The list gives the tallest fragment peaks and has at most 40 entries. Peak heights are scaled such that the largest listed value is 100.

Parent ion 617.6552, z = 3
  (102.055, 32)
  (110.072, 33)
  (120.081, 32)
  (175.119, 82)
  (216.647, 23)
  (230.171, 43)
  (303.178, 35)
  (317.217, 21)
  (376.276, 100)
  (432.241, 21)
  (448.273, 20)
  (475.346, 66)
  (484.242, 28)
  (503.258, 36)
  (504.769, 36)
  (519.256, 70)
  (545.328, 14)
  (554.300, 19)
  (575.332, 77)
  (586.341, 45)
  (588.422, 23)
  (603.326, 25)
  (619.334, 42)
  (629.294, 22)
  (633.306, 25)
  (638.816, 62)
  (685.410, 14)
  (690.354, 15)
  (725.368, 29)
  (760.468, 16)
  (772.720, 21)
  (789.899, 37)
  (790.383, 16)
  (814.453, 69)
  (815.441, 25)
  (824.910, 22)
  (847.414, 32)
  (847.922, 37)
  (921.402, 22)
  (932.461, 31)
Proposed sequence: (tmt)-VQEVEVPEDFGPVR with a sodium ion in place of a proton (+21.982 Da); the site is not settled
Conf.: low, 40%
Also possible: other, low, 60%
Labelled peaks:
- 175.119: y1
- 575.332: y5
- 690.354: y6
- 519.256: y9++
- 633.306: y11++
- 586.341: b3
- 685.410: b4
- 814.453: b5
- 921.402: y8-NH3
- 102.055: Imm-E
- 120.081: Imm-F
- 230.171: whole tag

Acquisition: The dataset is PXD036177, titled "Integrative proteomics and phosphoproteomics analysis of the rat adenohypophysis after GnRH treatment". Material from Rattus norvegicus was analysed. Conditions of this sample: material: adenohypophysis; multiplexed conditions: negative control and GnRH (gonadorelin) treated. Proteolysis: trypsin. Data were collected with HCD fragmentation on Q Exactive HF.